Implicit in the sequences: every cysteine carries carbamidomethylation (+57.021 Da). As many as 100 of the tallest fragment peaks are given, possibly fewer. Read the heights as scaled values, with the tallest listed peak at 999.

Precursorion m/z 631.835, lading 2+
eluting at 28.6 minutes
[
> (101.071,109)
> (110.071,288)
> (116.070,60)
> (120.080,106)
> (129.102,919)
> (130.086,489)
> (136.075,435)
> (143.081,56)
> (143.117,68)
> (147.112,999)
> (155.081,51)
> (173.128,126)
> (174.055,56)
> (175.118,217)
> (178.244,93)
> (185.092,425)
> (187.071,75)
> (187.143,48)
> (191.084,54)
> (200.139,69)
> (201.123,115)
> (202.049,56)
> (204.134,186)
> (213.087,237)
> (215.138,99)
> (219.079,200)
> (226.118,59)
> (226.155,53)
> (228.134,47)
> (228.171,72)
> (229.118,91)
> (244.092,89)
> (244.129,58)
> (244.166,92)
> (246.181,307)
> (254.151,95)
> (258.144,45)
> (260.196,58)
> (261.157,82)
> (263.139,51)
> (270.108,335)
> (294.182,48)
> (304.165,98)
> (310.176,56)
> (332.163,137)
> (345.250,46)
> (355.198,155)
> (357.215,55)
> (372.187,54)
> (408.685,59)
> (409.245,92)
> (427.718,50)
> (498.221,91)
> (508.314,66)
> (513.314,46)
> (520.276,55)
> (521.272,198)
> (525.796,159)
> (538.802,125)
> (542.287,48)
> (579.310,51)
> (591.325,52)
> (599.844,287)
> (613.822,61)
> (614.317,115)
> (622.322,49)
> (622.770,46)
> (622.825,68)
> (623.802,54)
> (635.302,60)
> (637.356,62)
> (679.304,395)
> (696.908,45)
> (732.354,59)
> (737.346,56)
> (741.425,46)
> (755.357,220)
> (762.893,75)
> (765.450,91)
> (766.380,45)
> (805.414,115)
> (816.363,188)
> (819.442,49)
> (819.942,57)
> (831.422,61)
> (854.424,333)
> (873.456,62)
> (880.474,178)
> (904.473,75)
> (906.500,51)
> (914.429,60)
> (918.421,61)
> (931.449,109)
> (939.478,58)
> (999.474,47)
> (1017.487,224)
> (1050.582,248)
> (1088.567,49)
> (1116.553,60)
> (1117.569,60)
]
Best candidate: [Delta:H(2)C(2)]-GEGLDKEVYVK - favoured, 75%
Measured neutral mass: 1261.655 Da
Peaks accounted for: y_1 at 147.112, y_2 at 246.181, y_3 at 409.245, y_4 at 508.314, y_5 at 637.356, y_6 at 765.450, y_7 at 880.474, y_9 at 1050.582, y_9 2+ at 525.796, b_2 at 213.087, b_3 at 270.108, b_5 at 498.221, b_7 at 755.357, b_8 at 854.424, b_8 2+ at 427.718, b_9 at 1017.487, b_10 at 1116.553, y_1-H2O at 129.102, y_1-NH3 at 130.086, y_2-H2O at 228.171, y_5-H2O 2+ at 310.176, b_7-H2O at 737.346, b_9-H2O at 999.474, a_2 at 185.092, a_10 at 1088.567, precursor-H2O 2+ at 622.825, int(EG) at 187.071, int(LD-CO) at 201.123, int(LD) at 229.118, int(DK) at 244.129, int(KE) at 258.144, int(VY) at 263.139, int(LDK) at 357.215, int(KEVY) at 520.276, Y immonium at 136.075

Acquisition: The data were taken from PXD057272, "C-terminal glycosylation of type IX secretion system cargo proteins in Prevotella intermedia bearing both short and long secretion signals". organism=Prevotella intermedia ATCC 25611 = DSM 20706. Conditions of this sample: strain: ATCC 25611; medium: brain-heart infusion and tryptic soy broth with hemin, vitamin K and cysteine; time: 24 h growth. The enzyme used for digestion was trypsin. Mass spectrometer used: Orbitrap Fusion Lumos.